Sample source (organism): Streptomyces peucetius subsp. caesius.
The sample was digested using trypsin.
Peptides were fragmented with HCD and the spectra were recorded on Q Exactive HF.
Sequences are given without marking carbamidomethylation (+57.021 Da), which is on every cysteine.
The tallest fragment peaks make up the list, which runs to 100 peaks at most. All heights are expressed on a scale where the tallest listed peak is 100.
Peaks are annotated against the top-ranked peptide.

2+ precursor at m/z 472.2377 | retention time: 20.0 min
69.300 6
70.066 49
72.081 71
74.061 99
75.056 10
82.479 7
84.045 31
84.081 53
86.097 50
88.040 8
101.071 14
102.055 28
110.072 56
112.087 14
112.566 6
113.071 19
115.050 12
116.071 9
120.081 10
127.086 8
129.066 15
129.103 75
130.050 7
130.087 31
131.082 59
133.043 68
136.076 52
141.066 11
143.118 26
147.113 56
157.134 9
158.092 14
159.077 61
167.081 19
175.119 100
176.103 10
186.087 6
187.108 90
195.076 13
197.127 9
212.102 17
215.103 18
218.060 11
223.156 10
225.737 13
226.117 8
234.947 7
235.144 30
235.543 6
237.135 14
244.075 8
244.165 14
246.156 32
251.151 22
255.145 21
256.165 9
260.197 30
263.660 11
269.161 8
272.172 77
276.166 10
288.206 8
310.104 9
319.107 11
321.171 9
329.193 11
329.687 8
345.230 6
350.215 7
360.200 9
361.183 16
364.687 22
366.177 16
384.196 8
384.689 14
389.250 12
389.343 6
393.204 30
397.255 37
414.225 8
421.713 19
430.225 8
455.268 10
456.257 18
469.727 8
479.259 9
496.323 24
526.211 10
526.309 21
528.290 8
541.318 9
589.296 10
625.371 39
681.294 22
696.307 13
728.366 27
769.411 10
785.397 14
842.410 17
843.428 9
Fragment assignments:
* 147.11 = y1 +K
* 260.20 = y2 +L
* 397.26 = y3 +H
* 496.32 = y4 +V
* 625.37 = y5 +E
* 785.40 = y6 +C
* 393.20 = y6²⁺
* 842.41 = y7 +G
* 421.71 = y7²⁺
* 159.08 = b2 +TG
* 319.11 = b3 +C
* 129.10 = y1-H2O
* 130.09 = y1-NH3
* 384.20 = y6-H2O²⁺
* 384.69 = y6-NH3²⁺
* 141.07 = b2-H2O
* 74.06 = a1
* 131.08 = a2
* 366.18 = internal EVH
* 479.26 = internal EVHL
* 526.21 = internal CEVH
* 72.08 = imm(V)
* 84.05 = imm(E-H2O)
* 84.08 = imm(K-NH3)
* 86.10 = imm(L/I)
* 102.06 = imm(E)
* 110.07 = imm(H)
* 133.04 = imm(C(cam))
First choice: TGCEVHLK
Estimated probability: 99%
Modifications: only the fixed ones
Elemental formula: C39H66N12O13S
Theoretical neutral mass: 942.4593 Da
Bonds covered: 7 of 7
Residues the ladder does not order: none